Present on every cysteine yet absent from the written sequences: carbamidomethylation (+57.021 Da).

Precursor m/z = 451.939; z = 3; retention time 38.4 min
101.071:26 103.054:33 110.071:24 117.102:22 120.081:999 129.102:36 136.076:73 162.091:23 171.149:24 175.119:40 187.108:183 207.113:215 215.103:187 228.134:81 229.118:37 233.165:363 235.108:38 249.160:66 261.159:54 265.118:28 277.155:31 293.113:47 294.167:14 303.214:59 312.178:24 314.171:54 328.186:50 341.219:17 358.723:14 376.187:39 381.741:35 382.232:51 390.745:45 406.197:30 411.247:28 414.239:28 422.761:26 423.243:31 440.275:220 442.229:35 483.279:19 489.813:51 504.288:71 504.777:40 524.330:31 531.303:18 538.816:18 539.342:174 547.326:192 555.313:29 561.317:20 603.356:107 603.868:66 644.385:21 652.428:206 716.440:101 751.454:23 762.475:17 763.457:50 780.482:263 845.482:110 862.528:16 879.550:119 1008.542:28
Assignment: FLDVVQLVHRK 0.99
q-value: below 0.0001; Source protein: A-kinase anchor protein SPHKAP (SPHKAP, Q2M3C7); Position in protein: 1654-1664; Taxon: Homo sapiens
Explained peaks:
y2	303.21
y3	440.28
y4	539.34
y5	652.43
y6	780.48
y6^2	390.75
y7	879.55
y8^2	489.81
y9^2	547.33
y10^2	603.87
b2	261.16
b3	376.19
y1-18	129.10
y3-17	423.24
y6-17	763.46
y6-17^2	382.23
y7-17	862.53
y9-17^2	538.82
a2	233.17
internal DV-28	187.11
internal DV	215.10
internal VQ	228.13
internal LD	229.12
internal HR	294.17
internal DVV	314.17
internal LDV	328.19
internal VQL	341.22
internal DVVQ	442.23
immonium Q	101.07
immonium H	110.07
immonium F	120.08
Likely co-fragmented peptide: SFLYEIVSNKR (3+, m/z 452.58): y1 175.12, b2 235.11, y4 504.29, y5 603.36, y6 716.44, y7 845.48, y8 1008.54

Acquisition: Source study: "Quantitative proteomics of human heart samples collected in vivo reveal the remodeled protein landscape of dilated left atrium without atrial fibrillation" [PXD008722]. Organism: Homo sapiens. Sample details: material: right atrium biopsy; clinical group: mitral valve regurgitation; fraction: 6. Digestion of the proteins employed trypsin. Mass spectrometer: Q Exactive. Fragmentation method: HCD.